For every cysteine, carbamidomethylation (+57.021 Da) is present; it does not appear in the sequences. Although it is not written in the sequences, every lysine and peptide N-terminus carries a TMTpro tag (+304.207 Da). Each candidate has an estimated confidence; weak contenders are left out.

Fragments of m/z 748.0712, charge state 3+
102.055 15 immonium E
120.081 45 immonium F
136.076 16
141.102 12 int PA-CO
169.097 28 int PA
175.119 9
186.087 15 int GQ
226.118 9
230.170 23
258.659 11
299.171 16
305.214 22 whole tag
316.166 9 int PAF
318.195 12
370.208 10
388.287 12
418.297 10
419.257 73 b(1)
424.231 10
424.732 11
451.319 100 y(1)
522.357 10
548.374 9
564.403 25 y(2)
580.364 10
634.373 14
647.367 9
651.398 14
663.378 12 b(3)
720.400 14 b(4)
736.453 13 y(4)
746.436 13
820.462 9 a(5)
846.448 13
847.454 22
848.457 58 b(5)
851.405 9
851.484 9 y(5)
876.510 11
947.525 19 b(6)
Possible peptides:
- NPFGQVPAFEDGDLK, very strong
Mods: only the fixed ones
Formula: C90[13C]14H158N20[15N]4O30
Monoisotopic mass: 2241.1927 Da
Error: -0.4 ppm
Intensity explained: 63%
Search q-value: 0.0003
Precursor neutral mass: 2241.192 Da

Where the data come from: In terms of species, the sample is from Arabidopsis thaliana. Experimental condition: material: seedlings; medium: MS solid medium. Digested with trypsin. Tandem mass spectra were obtained on Q Exactive HF by means of HCD fragmentation.